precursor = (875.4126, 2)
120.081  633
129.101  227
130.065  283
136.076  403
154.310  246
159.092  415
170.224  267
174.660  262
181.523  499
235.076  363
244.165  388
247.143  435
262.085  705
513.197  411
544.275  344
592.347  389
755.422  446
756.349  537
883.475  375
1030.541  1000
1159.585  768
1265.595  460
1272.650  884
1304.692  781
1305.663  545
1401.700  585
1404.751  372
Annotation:
y5 592.35
y6 +Y 755.42
y7 +Q 883.48
y8 +F 1030.54
y9 +E 1159.59
y10 +L 1272.65
y11 +E 1401.70
b2 +M(ox)N 262.09
imm F 120.08
imm Y 136.08
Possible identities:
1. M(ox)NSELEFQYFQGIK 0.99
Chemical formula: C79H116N18O25S
Precursor mass error: +1.5 ppm
Matched intensity: 48%
Backbone bonds with an ion: 8 of 13
Organism: Toxoplasma gondii
Observed mass: 1748.811 Da
Order not fixed by the main ion series: M1-N2, F10-K14

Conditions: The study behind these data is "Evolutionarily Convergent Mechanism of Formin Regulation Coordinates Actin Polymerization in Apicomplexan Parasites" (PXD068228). Organism of origin: Toxoplasma gondii ME49. Conditions of this sample: strain: ME49; extract: in-gel tryptic digest. Proteins were cut into peptides with trypsin. Recorded on Orbitrap Eclipse.